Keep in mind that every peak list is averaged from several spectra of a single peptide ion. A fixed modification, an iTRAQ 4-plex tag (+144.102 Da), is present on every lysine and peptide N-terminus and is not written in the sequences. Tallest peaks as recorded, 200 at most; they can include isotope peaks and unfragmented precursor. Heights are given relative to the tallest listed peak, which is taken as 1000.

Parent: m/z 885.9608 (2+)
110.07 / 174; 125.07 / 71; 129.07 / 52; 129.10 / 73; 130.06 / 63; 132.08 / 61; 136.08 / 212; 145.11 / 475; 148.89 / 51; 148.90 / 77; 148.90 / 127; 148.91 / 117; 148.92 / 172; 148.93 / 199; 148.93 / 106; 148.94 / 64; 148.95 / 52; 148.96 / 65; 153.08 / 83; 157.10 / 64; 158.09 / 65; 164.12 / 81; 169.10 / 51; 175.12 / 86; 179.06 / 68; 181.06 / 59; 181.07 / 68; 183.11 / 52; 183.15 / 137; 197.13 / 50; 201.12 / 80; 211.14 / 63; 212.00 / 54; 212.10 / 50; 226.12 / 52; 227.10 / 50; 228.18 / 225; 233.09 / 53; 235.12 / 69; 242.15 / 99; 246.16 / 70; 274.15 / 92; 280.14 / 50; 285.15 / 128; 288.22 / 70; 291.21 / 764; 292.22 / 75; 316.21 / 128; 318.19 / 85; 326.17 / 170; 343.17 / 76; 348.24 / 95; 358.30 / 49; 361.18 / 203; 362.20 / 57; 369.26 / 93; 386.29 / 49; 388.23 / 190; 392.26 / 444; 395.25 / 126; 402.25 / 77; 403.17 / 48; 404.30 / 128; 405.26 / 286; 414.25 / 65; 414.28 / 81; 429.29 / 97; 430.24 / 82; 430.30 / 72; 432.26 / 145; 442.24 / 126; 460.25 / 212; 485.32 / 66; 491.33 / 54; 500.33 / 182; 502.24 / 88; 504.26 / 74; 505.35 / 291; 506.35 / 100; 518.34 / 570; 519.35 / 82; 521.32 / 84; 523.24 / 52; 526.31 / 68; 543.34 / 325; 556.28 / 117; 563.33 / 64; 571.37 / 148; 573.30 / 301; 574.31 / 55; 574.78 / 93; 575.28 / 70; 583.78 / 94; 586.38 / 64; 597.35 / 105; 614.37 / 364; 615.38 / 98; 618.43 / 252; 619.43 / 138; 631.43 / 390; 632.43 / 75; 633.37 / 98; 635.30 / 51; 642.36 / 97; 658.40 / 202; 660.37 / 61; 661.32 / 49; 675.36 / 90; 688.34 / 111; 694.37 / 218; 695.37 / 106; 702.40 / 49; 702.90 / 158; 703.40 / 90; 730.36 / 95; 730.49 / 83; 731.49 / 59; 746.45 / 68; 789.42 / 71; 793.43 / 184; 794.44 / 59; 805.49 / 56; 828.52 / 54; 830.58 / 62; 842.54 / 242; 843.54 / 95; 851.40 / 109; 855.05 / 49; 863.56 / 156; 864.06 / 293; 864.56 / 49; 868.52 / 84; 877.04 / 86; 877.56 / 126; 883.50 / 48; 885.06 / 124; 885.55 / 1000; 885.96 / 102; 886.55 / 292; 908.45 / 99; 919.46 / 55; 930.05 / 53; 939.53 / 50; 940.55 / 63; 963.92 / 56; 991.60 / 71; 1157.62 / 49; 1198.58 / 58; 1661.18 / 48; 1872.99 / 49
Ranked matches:
1. ESVLSFLYDQNVGR	very high
Modified residues: only the fixed ones; Molecular formula: C76[13C]3H123N20[15N]O25; Monoisotopic mass: 1769.9070 Da; Share of listed intensity explained: 15%; Residues the ladder does not order: L4-S5, F6-L7, Q10-G13
Fragment assignments: 175.12: y1 | 573.30: y5 | 688.34: y6 | 851.40: y7 | 556.28: y9(2+) | 274.15: b1 | 361.18: b2 | 460.25: b3 | 660.37: b5 | 158.09: y1-17 | 343.17: b2-18 | 442.24: b3-18 | 642.36: b5-18 | 789.42: b6-18 | 246.16: a1 | 432.26: a3 | 885.96: precursor(2+) | 136.08: imm Y | 145.11: cleaved tag | 574.31: y5+i

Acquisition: Taxonomy: Plasmodium falciparum. The spectra were recorded with HCD fragmentation.